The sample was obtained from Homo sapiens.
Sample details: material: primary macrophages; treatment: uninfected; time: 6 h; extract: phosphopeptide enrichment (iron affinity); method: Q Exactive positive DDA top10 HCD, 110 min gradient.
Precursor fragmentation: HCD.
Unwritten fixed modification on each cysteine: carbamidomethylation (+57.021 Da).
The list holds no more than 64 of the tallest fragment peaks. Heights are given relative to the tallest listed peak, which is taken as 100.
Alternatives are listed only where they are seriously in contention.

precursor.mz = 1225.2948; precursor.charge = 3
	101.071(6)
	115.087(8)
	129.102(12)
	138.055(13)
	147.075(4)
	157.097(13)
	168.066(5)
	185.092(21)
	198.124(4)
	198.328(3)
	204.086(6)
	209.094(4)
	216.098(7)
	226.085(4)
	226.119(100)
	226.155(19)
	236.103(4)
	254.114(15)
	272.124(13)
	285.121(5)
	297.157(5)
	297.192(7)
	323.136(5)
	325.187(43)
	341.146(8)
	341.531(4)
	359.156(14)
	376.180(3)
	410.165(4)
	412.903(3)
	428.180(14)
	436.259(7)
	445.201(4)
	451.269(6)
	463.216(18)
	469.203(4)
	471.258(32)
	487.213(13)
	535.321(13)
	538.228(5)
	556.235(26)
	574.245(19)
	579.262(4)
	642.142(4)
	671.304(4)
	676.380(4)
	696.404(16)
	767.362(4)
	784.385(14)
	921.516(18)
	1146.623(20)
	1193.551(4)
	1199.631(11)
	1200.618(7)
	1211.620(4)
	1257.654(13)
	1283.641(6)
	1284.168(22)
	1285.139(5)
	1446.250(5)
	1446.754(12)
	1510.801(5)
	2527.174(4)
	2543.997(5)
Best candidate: SPSSSQPLPQVPAPAQSQTQFHVQPQPQPKPQVQ (confidence 90%)
Source protein: Zyxin (ZYX, Q15942)
Protein's organism: Homo sapiens
Matched peaks:
	101.071(6) = Q immonium
	115.087(8) = ?
	129.102(12) = ?
	138.055(13) = ?
	147.075(4) = y1+
	157.097(13) = a2+
	168.066(5) = ?
	185.092(21) = b2+
	198.124(4) = internal QP-CO
	198.328(3) = ?
	204.086(6) = ?
	209.094(4) = ?
	216.098(7) = internal SQ
	226.085(4) = ?
	226.119(100) = internal QP
	226.155(19) = internal PK
	236.103(4) = ?
	254.114(15) = b3-H2O+
	272.124(13) = b3+
	285.121(5) = ?
	297.157(5) = internal PAQ
	297.192(7) = ?
	323.136(5) = ?
	325.187(43) = internal PQV
	341.146(8) = b4-H2O+
	341.531(4) = ?
	359.156(14) = b4+
	376.180(3) = ?
	410.165(4) = ?
	412.903(3) = ?
	428.180(14) = b5-H2O+
	436.259(7) = internal QPLP
	445.201(4) = ?
	451.269(6) = internal PQPK
	463.216(18) = ?
	469.203(4) = ?
	471.258(32) = y4+
	487.213(13) = internal PSSSQ
	535.321(13) = internal PLPQV
	538.228(5) = ?
	556.235(26) = b6-H2O+
	574.245(19) = b6+
	579.262(4) = ?
	642.142(4) = ?
	671.304(4) = b7+
	676.380(4) = internal PQPQPK
	696.404(16) = y6+
	767.362(4) = b8-NH3+
	784.385(14) = b8+
	921.516(18) = y8+
	1146.623(20) = y10+
	1193.551(4) = ?
	1199.631(11) = y21++
	1200.618(7) = b23++
	1211.620(4) = ?
	1257.654(13) = y11-NH3+
	1283.641(6) = y23++
	1284.168(22) = ?
	1285.139(5) = ?
	1446.250(5) = ?
	1446.754(12) = ?
	1510.801(5) = y13+
	2527.174(4) = ?
	2543.997(5) = ?